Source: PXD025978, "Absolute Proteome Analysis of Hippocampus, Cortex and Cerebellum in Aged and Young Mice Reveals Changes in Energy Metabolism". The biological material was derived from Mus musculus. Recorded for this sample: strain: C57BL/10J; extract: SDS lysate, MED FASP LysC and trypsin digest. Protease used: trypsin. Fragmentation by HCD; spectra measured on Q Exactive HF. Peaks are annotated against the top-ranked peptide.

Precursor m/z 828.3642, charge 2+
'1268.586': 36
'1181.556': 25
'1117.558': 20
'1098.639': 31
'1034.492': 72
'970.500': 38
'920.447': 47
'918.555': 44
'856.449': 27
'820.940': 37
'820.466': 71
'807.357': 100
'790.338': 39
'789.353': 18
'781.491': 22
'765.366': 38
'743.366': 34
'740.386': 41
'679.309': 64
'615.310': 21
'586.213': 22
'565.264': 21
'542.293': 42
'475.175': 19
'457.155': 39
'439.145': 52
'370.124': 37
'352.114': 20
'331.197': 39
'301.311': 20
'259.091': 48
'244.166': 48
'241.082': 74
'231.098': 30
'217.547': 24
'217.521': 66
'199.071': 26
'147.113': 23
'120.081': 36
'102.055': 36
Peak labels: 102.055 = a1 | 120.081 = F immonium | 147.113 = y1 | 231.098 = a2 | 241.082 = b2-18 | 244.166 = y2 | 259.091 = b2 | 331.197 = y3 | 370.124 = b3-18 | 457.155 = b4-18 | 565.264 = y5 | 615.310 = y6-64 | 679.309 = y6 | 743.366 = y7-64 | 789.353 = y7-18 | 790.338 = y7-17 | 807.357 = y7 | 856.449 = y8-64 | 920.447 = y8 | 970.500 = y9-64 | 1034.492 = y9 | 1117.558 = y10-64 | 1181.556 = y10 | 1268.586 = y11
Sequences that fit:
#1 EEESFNIQNSM[+15.9949]SPK (very strong)
PTMs: oxidation on M11 | Calculated monoisotopic mass: 1654.7145 Da | Precursor mass error: -0.4 ppm | Explained intensity: 63% | Bonds covered: 11 of 13 | Protein match: Chondroitin sulfate proteoglycan 5 (Cspg5, Q71M36) | Species: Mus musculus | Observed mass: 1654.714 Da